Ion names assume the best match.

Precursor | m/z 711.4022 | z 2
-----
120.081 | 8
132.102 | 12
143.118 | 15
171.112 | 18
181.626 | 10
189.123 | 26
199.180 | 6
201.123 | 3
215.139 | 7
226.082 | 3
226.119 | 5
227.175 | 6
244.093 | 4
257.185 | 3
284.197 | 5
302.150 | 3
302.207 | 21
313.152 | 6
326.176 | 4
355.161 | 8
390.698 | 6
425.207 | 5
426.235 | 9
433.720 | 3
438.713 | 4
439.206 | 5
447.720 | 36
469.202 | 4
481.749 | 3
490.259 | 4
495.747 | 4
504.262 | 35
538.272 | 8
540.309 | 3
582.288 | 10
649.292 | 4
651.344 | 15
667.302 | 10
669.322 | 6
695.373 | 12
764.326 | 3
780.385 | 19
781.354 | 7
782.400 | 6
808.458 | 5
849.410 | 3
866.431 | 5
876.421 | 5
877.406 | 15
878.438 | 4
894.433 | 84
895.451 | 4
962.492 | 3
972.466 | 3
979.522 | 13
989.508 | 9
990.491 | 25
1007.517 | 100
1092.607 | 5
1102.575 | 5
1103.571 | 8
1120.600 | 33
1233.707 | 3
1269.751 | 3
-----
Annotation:
- y1 +L, 132.102
- y2 +G, 189.123
- y3 +L, 302.207
- b4, 426.235
- b6 +PQ, 651.344
- b7 +E, 780.385
- b8 +N, 894.433
- b9 +L, 1007.517
- b10 +I, 1120.600
- y2-H2O, 171.112
- y3-H2O, 284.197
- b8-H2O, 876.421
- b8-NH3, 877.406
- b9-H2O, 989.508
- b9-NH3, 990.491
- b10-NH3, 1103.571
- a8, 866.431
- a9, 979.522
- a10, 1092.607
- int(LI-CO), 199.180
- int(EN-H2O), 226.082
- int(PQ), 226.119
- int(LI), 227.175
- int(EN), 244.093
- int(PQS), 313.152
- int(PQE), 355.161
- int(PQEN), 469.202
- int(PQENL), 582.288
- int(PQSPQE), 667.302
- int(PQENLI), 695.373
Best candidate: IPQSPQENLILGL
P(correct): 0.98
Modified residues: none
Chemical formula: C64H108N16O20
Monoisotopic mass: 1420.7926 Da
Precursor mass error: -1.9 ppm
Matched intensity: 69%
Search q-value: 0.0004
Residues the ladder does not order: I1-S4, P5-Q6

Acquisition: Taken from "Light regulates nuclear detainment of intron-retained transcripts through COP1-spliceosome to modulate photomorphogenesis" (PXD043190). Organism: Arabidopsis thaliana. The sample: genotype: DCS2 overexpression (YFP tag); treatment: immunoprecipitation bait DCS2 (YFP tag). Digestion protease: trypsin. Peptides were fragmented with HCD and the spectra were recorded on Orbitrap Fusion.